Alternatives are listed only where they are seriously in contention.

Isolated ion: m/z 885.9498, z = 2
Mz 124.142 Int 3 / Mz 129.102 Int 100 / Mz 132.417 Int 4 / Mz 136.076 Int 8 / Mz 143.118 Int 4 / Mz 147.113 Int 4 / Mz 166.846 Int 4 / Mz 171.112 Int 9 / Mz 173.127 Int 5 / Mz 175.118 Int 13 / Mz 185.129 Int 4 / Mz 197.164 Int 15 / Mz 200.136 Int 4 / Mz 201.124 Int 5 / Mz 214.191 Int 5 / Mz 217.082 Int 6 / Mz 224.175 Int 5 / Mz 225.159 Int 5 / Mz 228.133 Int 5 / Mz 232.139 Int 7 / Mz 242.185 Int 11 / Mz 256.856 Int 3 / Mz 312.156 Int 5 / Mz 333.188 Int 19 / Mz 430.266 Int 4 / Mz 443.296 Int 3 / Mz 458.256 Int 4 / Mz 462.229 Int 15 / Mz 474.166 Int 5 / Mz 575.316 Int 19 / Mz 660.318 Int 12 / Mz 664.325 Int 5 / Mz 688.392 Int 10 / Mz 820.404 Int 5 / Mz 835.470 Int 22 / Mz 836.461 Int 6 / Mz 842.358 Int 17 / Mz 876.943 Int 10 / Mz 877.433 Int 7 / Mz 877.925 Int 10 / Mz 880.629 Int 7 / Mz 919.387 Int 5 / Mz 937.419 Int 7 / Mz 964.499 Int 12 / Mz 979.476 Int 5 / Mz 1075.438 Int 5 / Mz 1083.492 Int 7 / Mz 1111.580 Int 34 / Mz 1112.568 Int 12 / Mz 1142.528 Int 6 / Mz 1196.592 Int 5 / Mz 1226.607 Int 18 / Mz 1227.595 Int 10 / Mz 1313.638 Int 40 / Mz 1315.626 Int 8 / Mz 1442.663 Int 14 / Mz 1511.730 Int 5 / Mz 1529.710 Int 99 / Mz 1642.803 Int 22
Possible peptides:
1. KISESDFEFILETGR: very high, 99%
Mass error: +0.8 ppm
Explained intensity: 61%
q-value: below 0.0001
Protein match: NAD(P)H-flavin oxidoreductase (BATR1942_01490, A0ABM5LTT6)
Order taken from the database: none
Interpreted peaks:
  173.13 int(IS-CO)
  175.12 y1
  201.12 int(IS)
  214.19 a2
  217.08 int(SE)
  224.18 b2-H2O
  225.16 b2-NH3
  232.14 y2
  242.19 b2
  333.19 y3
  430.27 a4
  458.26 b4
  462.23 y4
  575.32 y5
  660.32 b6
  688.39 y6
  835.47 y7
  876.94 prec-H2O²⁺
  877.43 prec-NH3²⁺
  919.39 b8-NH3
  964.50 y8
  1083.49 b9
  1111.58 y9
  1196.59 b10
  1226.61 y10
  1313.64 y11
  1442.66 y12
  1511.73 y13-H2O
  1529.71 y13
  1642.80 y14

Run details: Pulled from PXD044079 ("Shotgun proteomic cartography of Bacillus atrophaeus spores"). The sample material stems from Bacillus atrophaeus ATCC 9372. Conditions of this sample: strain: ATCC 9372; material: spores; extract: SDS-PAGE single band, trypsin digest. Proteolytic enzyme: trypsin. What were the spectra measured on? Q Exactive HF.